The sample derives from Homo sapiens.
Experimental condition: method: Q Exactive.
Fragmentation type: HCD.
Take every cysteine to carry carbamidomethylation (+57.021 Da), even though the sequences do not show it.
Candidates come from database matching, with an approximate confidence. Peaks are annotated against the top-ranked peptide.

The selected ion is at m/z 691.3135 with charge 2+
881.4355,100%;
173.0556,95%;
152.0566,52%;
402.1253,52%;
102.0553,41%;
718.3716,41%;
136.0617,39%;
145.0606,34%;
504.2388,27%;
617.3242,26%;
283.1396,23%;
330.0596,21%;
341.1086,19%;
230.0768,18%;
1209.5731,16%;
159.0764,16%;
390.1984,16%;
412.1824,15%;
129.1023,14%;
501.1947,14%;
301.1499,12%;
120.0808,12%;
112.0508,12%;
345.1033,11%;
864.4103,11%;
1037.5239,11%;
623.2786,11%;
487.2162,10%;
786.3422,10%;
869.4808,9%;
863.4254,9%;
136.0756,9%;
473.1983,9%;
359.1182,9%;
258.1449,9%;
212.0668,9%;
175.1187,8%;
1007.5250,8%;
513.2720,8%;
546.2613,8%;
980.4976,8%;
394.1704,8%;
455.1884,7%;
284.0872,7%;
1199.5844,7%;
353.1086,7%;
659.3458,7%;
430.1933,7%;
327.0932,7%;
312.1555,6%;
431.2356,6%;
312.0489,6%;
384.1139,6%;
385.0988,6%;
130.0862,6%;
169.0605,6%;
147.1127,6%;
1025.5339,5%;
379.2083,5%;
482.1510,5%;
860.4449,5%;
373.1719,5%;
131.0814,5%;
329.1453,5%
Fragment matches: [(102.06, "immonium E"), (129.10, "y1-H2O+"), (130.09, "y1-NH3+"), (136.08, "immonium Y"), (145.06, "a1+"), (147.11, "y1+"), (173.06, "b1+"), (212.07, "b2-H2O+"), (230.08, "b2+"), (258.14, "y2-H2O+"), (327.09, "b3-H2O+"), (329.15, "int(GDGV)"), (345.10, "b3+"), (373.17, "y3-NH3+"), (384.11, "b4-H2O+"), (390.20, "y3+"), (402.13, "b4+"), (473.20, "a5+"), (487.22, "y4-NH3+"), (501.19, "b5+"), (504.24, "y4+"), (617.32, "y5+"), (718.37, "y6+"), (863.43, "y7-H2O+"), (864.41, "y7-NH3+"), (881.44, "y7+"), (980.50, "y8+"), (1037.52, "y9+"), (1209.57, "y11+")]
Sequence: [Carbamyl]-EGDGVYTLNNEK, 99%
Modifications: carbamylation on the N-terminus
Molecular formula: C57H88N16O24
Theoretical neutral mass: 1380.6157 Da
Explained intensity: 61%
Backbone bonds with an ion: 10 of 11
Protein match: Haptoglobin (HP, P00738)
Location: 120-131
Order not shown by the fragments: N10-E11